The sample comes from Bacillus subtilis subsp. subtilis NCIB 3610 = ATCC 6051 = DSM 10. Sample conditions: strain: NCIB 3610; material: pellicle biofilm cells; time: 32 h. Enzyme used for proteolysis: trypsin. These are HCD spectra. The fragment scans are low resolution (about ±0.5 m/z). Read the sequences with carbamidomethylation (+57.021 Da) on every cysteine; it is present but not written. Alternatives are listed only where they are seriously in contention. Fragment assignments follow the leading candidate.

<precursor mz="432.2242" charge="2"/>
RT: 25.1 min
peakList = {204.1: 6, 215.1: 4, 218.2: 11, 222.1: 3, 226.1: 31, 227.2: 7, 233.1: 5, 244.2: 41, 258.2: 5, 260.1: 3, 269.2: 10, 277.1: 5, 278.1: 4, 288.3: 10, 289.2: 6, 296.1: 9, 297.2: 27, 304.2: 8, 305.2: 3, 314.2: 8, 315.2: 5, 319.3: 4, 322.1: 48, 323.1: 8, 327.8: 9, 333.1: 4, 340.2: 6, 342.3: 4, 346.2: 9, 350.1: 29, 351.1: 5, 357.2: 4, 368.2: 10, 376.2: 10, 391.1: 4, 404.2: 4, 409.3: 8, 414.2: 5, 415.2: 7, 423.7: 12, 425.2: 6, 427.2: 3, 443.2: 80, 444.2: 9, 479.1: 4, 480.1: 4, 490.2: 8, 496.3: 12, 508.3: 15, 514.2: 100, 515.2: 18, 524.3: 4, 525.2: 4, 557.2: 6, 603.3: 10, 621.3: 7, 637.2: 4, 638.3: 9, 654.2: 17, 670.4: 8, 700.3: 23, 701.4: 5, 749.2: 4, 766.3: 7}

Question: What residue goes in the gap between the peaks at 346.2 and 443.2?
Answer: A difference of 97.0 is observed; it matches proline (P), residue mass 97.1.

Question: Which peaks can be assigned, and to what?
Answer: y2 at 218.2, y3 at 289.2, a2 at 322.1, y4 at 346.2, b2 at 350.1, b2 M+1 at 351.1, y5-H2O at 425.2, y5 at 443.2, y5 M+1 at 444.2, a4 at 490.2, y6-H2O at 496.3, y6 at 514.2, y6 M+1 at 515.2, b5-H2O at 557.2, y7 at 700.3, y7 M+1 at 701.4

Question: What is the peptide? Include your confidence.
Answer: YWAPGAAK
Chance of being right: 99%
Could also be: none close

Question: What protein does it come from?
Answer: Polyketide synthase PksM (pksM, P40872), residues 2899 to 2906.